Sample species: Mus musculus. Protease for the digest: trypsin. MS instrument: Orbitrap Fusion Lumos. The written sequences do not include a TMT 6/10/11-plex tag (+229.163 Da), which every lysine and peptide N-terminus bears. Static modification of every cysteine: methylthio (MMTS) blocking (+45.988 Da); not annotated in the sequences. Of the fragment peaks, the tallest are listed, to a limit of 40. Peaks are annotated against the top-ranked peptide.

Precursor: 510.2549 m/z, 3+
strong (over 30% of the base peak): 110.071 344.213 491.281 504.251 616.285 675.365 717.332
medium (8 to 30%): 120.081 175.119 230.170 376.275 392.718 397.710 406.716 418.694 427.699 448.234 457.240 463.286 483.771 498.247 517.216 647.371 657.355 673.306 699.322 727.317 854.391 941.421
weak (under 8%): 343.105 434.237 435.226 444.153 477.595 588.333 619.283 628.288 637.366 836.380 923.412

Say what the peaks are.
[(717.332, "y5+"), (491.281, "b2+"), (110.071, "Imm-H"), (675.365, "b4+"), (504.251, "precursor-H2O+++"), (616.285, "y4+"), (344.213, "b1+"), (657.355, "b4-H2O+"), (647.371, "a4+"), (418.694, "y6-H2O++"), (463.286, "a2+"), (517.216, "y3+"), (230.170, "tag ion"), (175.119, "y1+"), (457.240, "b6++"), (854.391, "y6+"), (448.234, "b6-H2O++"), (120.081, "Imm-F"), (427.699, "y6++"), (406.716, "b5++"), (699.322, "y5-H2O+"), (397.710, "b5-H2O++"), (941.421, "y7+"), (923.412, "y7-H2O+"), (588.333, "b3+"), (836.380, "y6-H2O+"), (477.595, "precursor-H3PO4+++"), (628.288, "b8++"), (444.153, "int. TVY(+79.97)"), (619.283, "b8-H2O++"), (343.105, "int. VY(+79.97)")]

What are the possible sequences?
NFPSHTVY(+79.97)VR (confident)

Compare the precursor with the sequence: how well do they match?
The error is -0.6 ppm, given a calculated m/z of 510.2552.

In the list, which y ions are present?
y1, y3, y4, y5, y6 and y7.